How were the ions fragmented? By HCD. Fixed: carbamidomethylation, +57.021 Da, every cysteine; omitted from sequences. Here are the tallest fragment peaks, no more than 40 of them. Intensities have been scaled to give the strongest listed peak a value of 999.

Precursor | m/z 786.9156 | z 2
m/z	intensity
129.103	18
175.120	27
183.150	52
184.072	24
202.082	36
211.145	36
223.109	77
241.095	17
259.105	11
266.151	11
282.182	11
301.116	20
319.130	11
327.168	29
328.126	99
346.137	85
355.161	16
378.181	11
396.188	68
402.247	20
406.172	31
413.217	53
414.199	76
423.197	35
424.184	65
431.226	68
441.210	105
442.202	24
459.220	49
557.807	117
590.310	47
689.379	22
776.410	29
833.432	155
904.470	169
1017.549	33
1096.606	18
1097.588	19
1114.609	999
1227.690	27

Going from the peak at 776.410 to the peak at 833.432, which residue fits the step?
The separation is 57.022, consistent with glycine (G) at residue mass 57.021.

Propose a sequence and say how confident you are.
GSNSLPIAGSVGMGVAR
Certainty: secure, 99%

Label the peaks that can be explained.
y1: 175.120
y4: 402.247
y6: 590.310
y7: 689.379
y8: 776.410
y9: 833.432
y10: 904.470
y11: 1017.549
y12: 1114.609
y12++: 557.807
y13: 1227.690
b3: 259.105
b4: 346.137
b5: 459.220
y12-H2O: 1096.606
y12-NH3: 1097.588
b3-H2O: 241.095
b4-H2O: 328.126
b5-H2O: 441.210
a5: 431.226
LP-CO internal: 183.150
SN-H2O internal: 184.072
SN internal: 202.082
LP internal: 211.145
PIA internal: 282.182

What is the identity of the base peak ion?
m/z 1114.609 = y12; the last 12 residues (PIAGSVGMGVAR), charge 1+.

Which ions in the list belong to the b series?
b3, b4 and b5.

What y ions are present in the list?
y1, y4, y6, y7, y8, y9, y10, y11, y12 and y13.

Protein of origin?
Protein Smaug homolog 2 (SAMD4B, Q5PRF9), residues 554 to 570.